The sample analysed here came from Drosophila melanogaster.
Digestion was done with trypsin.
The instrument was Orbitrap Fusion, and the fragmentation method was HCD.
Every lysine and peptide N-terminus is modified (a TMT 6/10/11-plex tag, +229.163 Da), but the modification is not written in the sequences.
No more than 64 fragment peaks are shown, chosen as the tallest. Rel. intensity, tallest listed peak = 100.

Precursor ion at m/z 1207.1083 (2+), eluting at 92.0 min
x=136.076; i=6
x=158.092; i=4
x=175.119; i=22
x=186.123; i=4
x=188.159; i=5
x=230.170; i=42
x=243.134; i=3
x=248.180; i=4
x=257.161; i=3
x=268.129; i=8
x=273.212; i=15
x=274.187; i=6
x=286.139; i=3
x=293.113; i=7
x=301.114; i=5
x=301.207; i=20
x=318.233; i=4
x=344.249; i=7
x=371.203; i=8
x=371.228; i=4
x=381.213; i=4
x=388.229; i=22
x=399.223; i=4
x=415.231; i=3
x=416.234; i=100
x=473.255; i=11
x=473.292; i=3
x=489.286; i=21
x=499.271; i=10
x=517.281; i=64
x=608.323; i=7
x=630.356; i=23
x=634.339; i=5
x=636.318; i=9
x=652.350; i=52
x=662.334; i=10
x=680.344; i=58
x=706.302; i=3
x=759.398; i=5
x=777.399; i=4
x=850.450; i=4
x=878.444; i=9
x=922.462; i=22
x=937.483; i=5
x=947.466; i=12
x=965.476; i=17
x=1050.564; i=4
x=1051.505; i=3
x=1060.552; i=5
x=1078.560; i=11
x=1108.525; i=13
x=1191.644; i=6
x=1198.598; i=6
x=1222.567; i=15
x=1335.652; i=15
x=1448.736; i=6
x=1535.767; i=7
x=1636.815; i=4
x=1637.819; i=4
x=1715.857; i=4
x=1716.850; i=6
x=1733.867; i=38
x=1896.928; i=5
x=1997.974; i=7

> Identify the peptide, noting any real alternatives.
  ADTYPTSILNGEYEIENVR - 99%

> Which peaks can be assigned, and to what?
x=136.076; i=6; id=imm Y
x=158.092; i=4; id=y1-NH3
x=175.119; i=22; id=y1
x=186.123; i=4; id=?
x=188.159; i=5; id=?
x=230.170; i=42; id=whole tag
x=243.134; i=3; id=int EI
x=248.180; i=4; id=?
x=257.161; i=3; id=y2-NH3
x=268.129; i=8; id=int PTS-H2O
x=273.212; i=15; id=a1
x=274.187; i=6; id=y2
x=286.139; i=3; id=int PTS
x=293.113; i=7; id=int EY
x=301.114; i=5; id=int NGE
x=301.207; i=20; id=b1
x=318.233; i=4; id=?
x=344.249; i=7; id=?
x=371.203; i=8; id=y3-NH3
x=371.228; i=4; id=?
x=381.213; i=4; id=?
x=388.229; i=22; id=y3
x=399.223; i=4; id=int PTSI
x=415.231; i=3; id=?
x=416.234; i=100; id=b2
x=473.255; i=11; id=?
x=473.292; i=3; id=?
x=489.286; i=21; id=a3
x=499.271; i=10; id=b3-H2O
x=517.281; i=64; id=b3
x=608.323; i=7; id=?
x=630.356; i=23; id=y5
x=634.339; i=5; id=?
x=636.318; i=9; id=?
x=652.350; i=52; id=a4
x=662.334; i=10; id=b4-H2O
x=680.344; i=58; id=b4
x=706.302; i=3; id=?
x=759.398; i=5; id=y6
x=777.399; i=4; id=b5
x=850.450; i=4; id=a6
x=878.444; i=9; id=b6
x=922.462; i=22; id=y7
x=937.483; i=5; id=a7
x=947.466; i=12; id=b7-H2O
x=965.476; i=17; id=b7
x=1050.564; i=4; id=a8
x=1051.505; i=3; id=y8
x=1060.552; i=5; id=b8-H2O
x=1078.560; i=11; id=b8
x=1108.525; i=13; id=y9
x=1191.644; i=6; id=b9
x=1198.598; i=6; id=parent-NH3^2+
x=1222.567; i=15; id=y10
x=1335.652; i=15; id=y11
x=1448.736; i=6; id=y12
x=1535.767; i=7; id=y13
x=1636.815; i=4; id=y14
x=1637.819; i=4; id=y14 13C
x=1715.857; i=4; id=y15-H2O
x=1716.850; i=6; id=y15-NH3
x=1733.867; i=38; id=y15
x=1896.928; i=5; id=b15
x=1997.974; i=7; id=y17

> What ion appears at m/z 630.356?
The annotation at m/z 630.356 is y5, which stands for the last 5 residues (IENVR), charge 1+.

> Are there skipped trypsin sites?
No, none.

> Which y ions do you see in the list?
y1, y2, y3, y5, y6, y7, y8, y9, y10, y11, y12, y13, y14, y15 and y17.

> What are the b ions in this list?
b1, b2, b3, b4, b5, b6, b7, b8, b9 and b15.